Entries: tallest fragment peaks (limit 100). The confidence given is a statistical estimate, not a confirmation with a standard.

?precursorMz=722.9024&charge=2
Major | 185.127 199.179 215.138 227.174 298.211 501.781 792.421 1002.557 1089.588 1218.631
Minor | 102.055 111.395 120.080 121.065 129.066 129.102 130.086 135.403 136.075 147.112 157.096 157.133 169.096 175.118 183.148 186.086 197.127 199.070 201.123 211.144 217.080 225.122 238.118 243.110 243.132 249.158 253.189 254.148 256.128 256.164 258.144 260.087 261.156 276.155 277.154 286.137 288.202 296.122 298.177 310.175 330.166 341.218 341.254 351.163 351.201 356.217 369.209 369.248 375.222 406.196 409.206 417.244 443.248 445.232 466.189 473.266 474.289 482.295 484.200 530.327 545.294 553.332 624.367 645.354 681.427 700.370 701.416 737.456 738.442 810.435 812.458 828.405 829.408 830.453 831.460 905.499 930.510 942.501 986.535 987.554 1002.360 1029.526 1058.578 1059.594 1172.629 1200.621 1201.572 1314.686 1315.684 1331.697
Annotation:
ion	m/z
y1	175.118
y2	288.202
y3	417.244
y4	530.327
y5	645.354
y6	792.421
y7	905.499
y8	1002.557
y8(2+)	501.781
y9	1089.588
y9(2+)	545.294
y10	1218.631
b2	227.174
b3	356.217
b4	443.248
y10-H2O	1200.621
y11-NH3	1314.686
a2	199.179
int. PL-CO	183.148
int. ES-H2O	199.070
int. PL	211.144
int. IE-CO	215.138
int. ES	217.080
int. IE-H2O	225.122
int. IE	243.132
int. LF	261.156
int. IES	330.166
E immonium	102.055
F immonium	120.080
Shortlist: {"LIESPLFDLEIR": "90%"}
Modified residues: none; Theoretical neutral mass: 1443.7973 Da; Precursor error: -4.9 ppm; Matched intensity: 59%; Bonds covered: 10 of 11; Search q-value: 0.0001; Neutral mass: 1443.790 Da; Order not fixed by the main ion series: none
Probably co-isolated: ALLAPASLIAANAGVEGAVVVEK, 3+, precursor 721.75. Ions: y1 147.112, b2 185.127, y2 276.155, b3 298.211, b4 369.248, y3 375.222, y4 474.289, b7 624.367, y7 701.416, b8 737.456, y8 830.453

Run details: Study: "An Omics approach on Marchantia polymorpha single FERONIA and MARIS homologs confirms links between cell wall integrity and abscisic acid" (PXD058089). This sample is of Marchantia polymorpha origin. Sample details: run type: fraction series; material: thallus with rhizoids; pooled conditions: Tak-1, Tak-2, Mpfer-1, Mpmri-1; extract: strong cation exchange fractionation; fraction: SCX fraction 7. Protease used: trypsin. Spectra were acquired by HCD fragmentation; the instrument was Q Exactive Plus.